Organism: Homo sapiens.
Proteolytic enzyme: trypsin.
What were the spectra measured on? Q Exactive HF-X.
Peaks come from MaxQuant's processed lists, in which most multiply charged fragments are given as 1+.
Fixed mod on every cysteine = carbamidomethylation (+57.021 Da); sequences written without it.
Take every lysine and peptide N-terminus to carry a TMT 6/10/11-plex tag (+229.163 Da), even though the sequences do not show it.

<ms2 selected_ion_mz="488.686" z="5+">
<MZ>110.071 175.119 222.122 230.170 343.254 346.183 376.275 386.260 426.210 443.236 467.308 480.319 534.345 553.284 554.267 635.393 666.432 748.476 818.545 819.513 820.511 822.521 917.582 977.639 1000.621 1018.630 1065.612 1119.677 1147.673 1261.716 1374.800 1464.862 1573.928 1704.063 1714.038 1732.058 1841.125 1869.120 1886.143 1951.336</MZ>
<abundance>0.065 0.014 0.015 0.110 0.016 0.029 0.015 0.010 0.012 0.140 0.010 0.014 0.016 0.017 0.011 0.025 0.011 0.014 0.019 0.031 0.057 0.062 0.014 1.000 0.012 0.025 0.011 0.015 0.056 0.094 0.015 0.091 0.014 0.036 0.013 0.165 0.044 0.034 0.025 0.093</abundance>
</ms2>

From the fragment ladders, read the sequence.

From precursor m/z 488.686 and charge 5+, the neutral mass comes to 2438.394 Da.

The y-ion series, read from the C-terminus, with a start of 19.018 (water plus a proton):
y1 175.119: +156.101 = R
y? 346.183: +171.064 = possibly G + N (order not shown)
y? 443.236: +97.053 = P
y? 1065.612: +622.376 = unidentified residues
From the end of the y ladder to the whole peptide (MH+): 1373.79 = unidentified residues

b ladder, starting at 1.007 for a proton, read from the N-terminus:
b? 917.582: +916.575 = unidentified residues
b? 1018.630: +101.048 = T
b? 1147.673: +129.043 = E
b? 1261.716: +114.043 = N
b? 1374.800: +113.084 = L/I
b? 1732.058: +357.258 = K(+229.16)
b? 1869.120: +137.062 = H

Given the precursor mass, the b ion at 1869.120 and the y ion at 443.236 break bonds that are 128.05 apart: Q

Sequence with mass gaps: [916.575 Da]TENLKHQP[171.064 Da]R. Any L could be I.

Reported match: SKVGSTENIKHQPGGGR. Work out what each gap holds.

(tmt)-SK(tmt)VGS weighs 916.575, for the gap of 916.575.
GGG weighs 171.064, for the gap of 171.064.
Its calculated mass is 2438.396 Da, and the precursor gives 2438.394.

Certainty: 99%
Labelled peaks:
110.071  immonium H
175.119  y(1)
222.122  y(5)²⁺
230.170  intact tag
346.183  y(4)
426.210  y(5)-NH3
443.236  y(5)
554.267  y(6)-NH3
917.582  b(5)
1000.621  b(6)-H2O
1018.630  b(6)
1065.612  y(8)
1119.677  a(7)
1147.673  b(7)
1261.716  b(8)
1374.800  b(9)
1704.063  a(10)
1714.038  b(10)-H2O
1732.058  b(10)
1841.125  a(11)
1869.120  b(11)